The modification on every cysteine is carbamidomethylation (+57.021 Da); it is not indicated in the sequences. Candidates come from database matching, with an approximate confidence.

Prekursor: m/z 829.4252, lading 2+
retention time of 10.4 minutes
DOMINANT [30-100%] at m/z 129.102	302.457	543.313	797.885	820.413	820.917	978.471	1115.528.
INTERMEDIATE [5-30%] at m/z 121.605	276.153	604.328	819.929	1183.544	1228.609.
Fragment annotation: y1-H2O = 129.102, y2 = 276.153, b5 = 543.313, y5 = 604.328, precursor-H2O^2+ = 820.413, precursor-NH3^2+ = 820.917, y9 = 978.471, y10 = 1115.528, b11 = 1183.544, y11 = 1228.609
Interpretation: VSDKIHSTADEAKEK
Assignment confidence: 0.90
Elemental formula: C69H116N20O27; Calculated mass: 1656.8319 Da; Bonds covered: 6 of 14

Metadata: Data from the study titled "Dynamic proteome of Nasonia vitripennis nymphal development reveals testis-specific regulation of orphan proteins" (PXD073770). The sample under study is from Nasonia vitripennis. The digesting enzyme was trypsin. Acquired on Q Exactive HF.